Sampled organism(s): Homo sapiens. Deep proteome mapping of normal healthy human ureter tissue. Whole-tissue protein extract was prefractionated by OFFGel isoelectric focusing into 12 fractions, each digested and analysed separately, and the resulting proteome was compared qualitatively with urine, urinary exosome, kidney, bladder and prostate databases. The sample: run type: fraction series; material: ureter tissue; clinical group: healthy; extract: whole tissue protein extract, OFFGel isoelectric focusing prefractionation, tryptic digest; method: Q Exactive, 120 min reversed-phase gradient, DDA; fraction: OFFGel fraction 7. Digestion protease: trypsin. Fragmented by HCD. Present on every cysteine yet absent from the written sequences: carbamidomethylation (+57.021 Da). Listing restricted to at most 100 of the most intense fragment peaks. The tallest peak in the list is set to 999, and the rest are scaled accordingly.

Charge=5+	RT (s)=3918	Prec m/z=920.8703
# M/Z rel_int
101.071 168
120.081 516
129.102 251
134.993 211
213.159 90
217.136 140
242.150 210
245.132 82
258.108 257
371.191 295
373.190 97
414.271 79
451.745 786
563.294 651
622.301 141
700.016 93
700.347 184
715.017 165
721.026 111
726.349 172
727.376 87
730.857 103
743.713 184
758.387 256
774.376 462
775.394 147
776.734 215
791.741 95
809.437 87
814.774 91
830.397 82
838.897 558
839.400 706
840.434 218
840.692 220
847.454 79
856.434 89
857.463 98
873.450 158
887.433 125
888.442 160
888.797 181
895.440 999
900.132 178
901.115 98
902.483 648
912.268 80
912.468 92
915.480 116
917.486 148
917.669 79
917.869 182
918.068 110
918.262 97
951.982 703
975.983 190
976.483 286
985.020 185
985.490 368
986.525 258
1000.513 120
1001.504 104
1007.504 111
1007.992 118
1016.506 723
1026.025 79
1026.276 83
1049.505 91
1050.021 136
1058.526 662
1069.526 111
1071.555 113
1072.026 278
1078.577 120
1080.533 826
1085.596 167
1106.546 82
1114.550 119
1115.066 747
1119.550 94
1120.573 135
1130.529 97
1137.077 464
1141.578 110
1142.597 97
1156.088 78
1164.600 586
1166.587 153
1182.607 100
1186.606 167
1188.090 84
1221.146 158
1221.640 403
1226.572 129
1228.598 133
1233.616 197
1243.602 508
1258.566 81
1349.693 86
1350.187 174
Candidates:
- MLQEKQELNEPPKQSTSFLVLQEILESEEKGDPNKPSGFR (very likely)
Formula: C201H323N53O68S | Calculated monoisotopic mass: 4599.3167 Da | Precursor mass error: -0.3 ppm | Intensity explained: 70% | Protein match: PDZ and LIM domain protein 1 (PDLIM1, O00151) | Protein positions: 199-238 | Species: Homo sapiens | Neutral mass: 4599.315 Da | Order not shown by the fragments: M1-L2, E4-Q6, P11-F18, E28-D32, P33-K35, P36-R40
Peak identities: 101.071 [Imm-Q], 120.081 [Imm-F], 213.159 [int(LV)], 217.136 [a2], 242.150 [int(LQ)], 245.132 [b2], 258.108 [int(QE)], 371.191 [int(LQE)], 373.190 [b3], 451.745 [y8^2], 563.294 [y5], 622.301 [b10^2], 730.857 [y13^2], 743.713 [b19^3], 758.387 [b6], 774.376 [y14^2], 776.734 [b20^3], 838.897 [y15^2], 839.400 [y15^2 13C], 887.433 [b7], 895.440 [y16^2], 900.132 [b23^3], 902.483 [y8], 951.982 [y17^2], 975.983 [b17-H2O^2], 976.483 [b17-NH3^2], 1000.513 [b8], 1007.504 [y18-H2O^2], 1007.992 [y18-NH3^2], 1016.506 [y18^2], 1050.021 [b18-NH3^2], 1058.526 [b18^2], 1072.026 [y19-NH3^2], 1080.533 [y19^2], 1106.546 [b19-NH3^2], 1114.550 [b9], 1115.066 [b19^2], 1137.077 [y20^2], 1156.088 [b20-NH3^2], 1164.600 [b20^2], 1186.606 [y21^2], 1221.146 [b21^2], 1221.640 [b21^2 13C], 1226.572 [b10-NH3], 1233.616 [b32^3], 1243.602 [b10], 1349.693 [b23^2], 1350.187 [b23^2 13C]